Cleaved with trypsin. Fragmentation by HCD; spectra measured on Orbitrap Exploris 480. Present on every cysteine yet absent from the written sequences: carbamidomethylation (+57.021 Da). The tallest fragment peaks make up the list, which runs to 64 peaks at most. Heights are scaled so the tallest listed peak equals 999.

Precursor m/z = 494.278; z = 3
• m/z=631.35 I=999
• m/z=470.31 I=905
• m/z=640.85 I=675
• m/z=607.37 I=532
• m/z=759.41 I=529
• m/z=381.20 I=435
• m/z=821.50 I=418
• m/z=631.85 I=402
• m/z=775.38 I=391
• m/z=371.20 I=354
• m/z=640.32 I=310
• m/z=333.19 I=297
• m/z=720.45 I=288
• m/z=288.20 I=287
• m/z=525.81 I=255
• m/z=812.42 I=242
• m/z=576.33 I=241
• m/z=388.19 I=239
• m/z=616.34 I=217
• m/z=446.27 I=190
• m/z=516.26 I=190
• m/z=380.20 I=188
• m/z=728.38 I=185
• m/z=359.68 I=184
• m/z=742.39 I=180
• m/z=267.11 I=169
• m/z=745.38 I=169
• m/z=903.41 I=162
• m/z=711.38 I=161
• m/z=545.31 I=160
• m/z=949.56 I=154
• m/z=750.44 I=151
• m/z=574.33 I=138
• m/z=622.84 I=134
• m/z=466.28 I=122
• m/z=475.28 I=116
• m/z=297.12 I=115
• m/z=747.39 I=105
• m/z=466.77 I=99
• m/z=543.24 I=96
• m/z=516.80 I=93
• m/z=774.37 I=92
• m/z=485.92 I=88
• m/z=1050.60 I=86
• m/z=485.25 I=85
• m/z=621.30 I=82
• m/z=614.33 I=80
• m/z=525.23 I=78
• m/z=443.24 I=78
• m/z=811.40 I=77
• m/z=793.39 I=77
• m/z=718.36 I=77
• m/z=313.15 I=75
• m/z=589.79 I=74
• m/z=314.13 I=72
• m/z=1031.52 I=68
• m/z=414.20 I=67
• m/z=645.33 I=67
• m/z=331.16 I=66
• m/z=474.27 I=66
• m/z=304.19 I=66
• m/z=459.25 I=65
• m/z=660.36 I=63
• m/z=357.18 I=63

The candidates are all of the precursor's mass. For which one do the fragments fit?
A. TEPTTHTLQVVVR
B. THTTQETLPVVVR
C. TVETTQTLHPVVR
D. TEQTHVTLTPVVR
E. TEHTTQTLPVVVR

Option C.

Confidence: good
Matched peaks:
y5++	304.19
int(TTQ-H2O)	313.15
int(TTQ)	331.16
y8-NH3++	466.77
y4	470.31
y8++	475.28
y9-H2O++	516.80
y9++	525.81
y10++	576.33
y5	607.37
y11-H2O++	631.85
y11++	640.85
y6	720.45
y7	821.50
y8	949.56
y9	1050.60